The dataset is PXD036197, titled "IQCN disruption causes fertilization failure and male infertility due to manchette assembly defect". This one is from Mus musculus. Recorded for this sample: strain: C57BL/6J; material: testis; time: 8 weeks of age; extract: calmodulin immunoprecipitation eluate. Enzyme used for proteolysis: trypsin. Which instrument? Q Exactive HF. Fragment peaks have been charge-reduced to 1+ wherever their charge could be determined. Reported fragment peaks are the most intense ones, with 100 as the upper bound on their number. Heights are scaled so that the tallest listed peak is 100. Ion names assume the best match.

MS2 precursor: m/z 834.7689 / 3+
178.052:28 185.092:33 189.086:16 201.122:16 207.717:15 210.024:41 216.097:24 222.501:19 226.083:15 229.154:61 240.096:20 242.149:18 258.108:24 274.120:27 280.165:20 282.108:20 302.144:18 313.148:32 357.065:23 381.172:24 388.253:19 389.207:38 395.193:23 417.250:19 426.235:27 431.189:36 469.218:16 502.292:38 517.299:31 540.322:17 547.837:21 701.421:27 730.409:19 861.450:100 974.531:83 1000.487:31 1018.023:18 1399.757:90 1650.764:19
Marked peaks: y3 388.25, y4 517.30, y6 701.42, y7 861.45, y8 974.53, y12 1399.76, b5 431.19, internal GAI 242.15, internal PSQ 313.15, internal PSQI 426.24
Sequence: SSQGAIDPSLFPSQILC[+57.0215]LAEQIK, 90%
Monoisotopic mass: 2501.2836 Da | Mass error: +0.5 ppm | Explained intensity: 40% | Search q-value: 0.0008 | Protein match: Cytoplasmic dynein 2 heavy chain 1 (Dync2h1, Q45VK7) | Taxon: Mus musculus